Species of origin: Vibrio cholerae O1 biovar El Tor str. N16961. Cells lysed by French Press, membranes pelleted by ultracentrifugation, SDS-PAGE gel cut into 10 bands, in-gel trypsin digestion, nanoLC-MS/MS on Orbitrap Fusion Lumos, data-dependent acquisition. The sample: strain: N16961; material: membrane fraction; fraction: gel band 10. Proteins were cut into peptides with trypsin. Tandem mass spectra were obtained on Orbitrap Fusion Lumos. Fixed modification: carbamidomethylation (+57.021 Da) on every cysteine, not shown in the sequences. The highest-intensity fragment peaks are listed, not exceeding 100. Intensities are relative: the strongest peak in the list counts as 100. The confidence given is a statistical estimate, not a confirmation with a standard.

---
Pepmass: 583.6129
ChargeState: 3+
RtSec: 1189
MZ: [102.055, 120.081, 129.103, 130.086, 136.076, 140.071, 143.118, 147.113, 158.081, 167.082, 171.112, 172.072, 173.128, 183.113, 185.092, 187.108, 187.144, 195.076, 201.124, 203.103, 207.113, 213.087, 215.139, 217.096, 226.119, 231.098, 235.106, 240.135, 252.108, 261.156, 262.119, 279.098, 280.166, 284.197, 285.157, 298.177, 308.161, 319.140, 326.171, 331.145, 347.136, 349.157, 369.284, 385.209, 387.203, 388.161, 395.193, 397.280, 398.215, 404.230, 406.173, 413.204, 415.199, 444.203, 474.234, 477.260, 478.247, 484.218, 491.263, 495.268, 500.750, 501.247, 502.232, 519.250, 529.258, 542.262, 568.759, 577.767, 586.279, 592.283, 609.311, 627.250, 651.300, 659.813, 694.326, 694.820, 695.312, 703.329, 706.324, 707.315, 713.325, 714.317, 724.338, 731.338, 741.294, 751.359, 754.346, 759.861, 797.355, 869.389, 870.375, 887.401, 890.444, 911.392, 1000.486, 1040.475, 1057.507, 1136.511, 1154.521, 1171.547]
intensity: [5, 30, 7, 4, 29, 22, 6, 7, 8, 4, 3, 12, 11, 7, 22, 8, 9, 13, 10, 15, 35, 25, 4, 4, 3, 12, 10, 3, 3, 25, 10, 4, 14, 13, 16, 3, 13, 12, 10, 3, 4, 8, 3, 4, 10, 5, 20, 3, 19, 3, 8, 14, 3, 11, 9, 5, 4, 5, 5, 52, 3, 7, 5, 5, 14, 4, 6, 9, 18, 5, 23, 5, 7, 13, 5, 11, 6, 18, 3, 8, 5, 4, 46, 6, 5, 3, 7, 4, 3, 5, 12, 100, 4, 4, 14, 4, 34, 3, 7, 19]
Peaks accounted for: 887.40 is y7 | 495.27 is y4 | 724.34 is y6 | 207.11 is int(SF-CO) | 1057.51 is y9 | 120.08 is imm(F) | 136.08 is imm(Y) | 213.09 is b2-H2O | 261.16 is y2 | 609.31 is y5 | 1171.55 is y10 | 398.22 is y3 | 586.28 is y10²⁺ | 703.33 is y12²⁺ | 285.16 is int(NGL) | 203.10 is a2 | 413.20 is b4-H2O | 1000.49 is y8 | 529.26 is y9²⁺ | 659.81 is y11²⁺ | 172.07 is int(NG) | 231.10 is b2 | 319.14 is int(FNG) | 870.38 is y7-NH3 | 694.82 is y12-NH3²⁺ | 173.13 is int(LS-CO) | 444.20 is y7²⁺ | 235.11 is int(SF) | 262.12 is int(FN) | 326.17 is b3-H2O | 201.12 is int(LS) | 187.14 is int(TL-CO) | 577.77 is y10-NH3²⁺ | 406.17 is int(SFNG) | 707.32 is y6-NH3 | 183.11 is int(LS-H2O) | 651.30 is y11-NH3²⁺ | 1154.52 is y10-NH3 | 147.11 is y1 | 129.10 is y1-H2O | 143.12 is int(GL-CO) | 731.34 is b7-H2O | 694.33 is y12-H2O²⁺ | 592.28 is y5-NH3 | 869.39 is y7-H2O | 477.26 is y4-H2O | 102.06 is a1 | 279.10 is int(YD) | 215.14 is int(TL) | 1040.48 is y9-NH3 | 217.10 is int(SF-H2O) | 130.09 is y1-NH3 | 706.32 is y6-H2O | 500.75 is y8²⁺ | 751.36 is y13-NH3²⁺ | 252.11 is int(HN) | 171.11 is int(GL)
Suggested sequence: ETLSFNGLYDNPHNK - 99%
Elemental formula: C77H113N21O26 | Monoisotopic mass: 1747.8166 Da | Intensity explained: 74% | Backbone bonds with an ion: 13 of 14 | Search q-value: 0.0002 | Protein: Lipoprotein (VC_A1016, Q9KKT4) | Position in protein: 33-47 | Observed mass: 1747.817 Da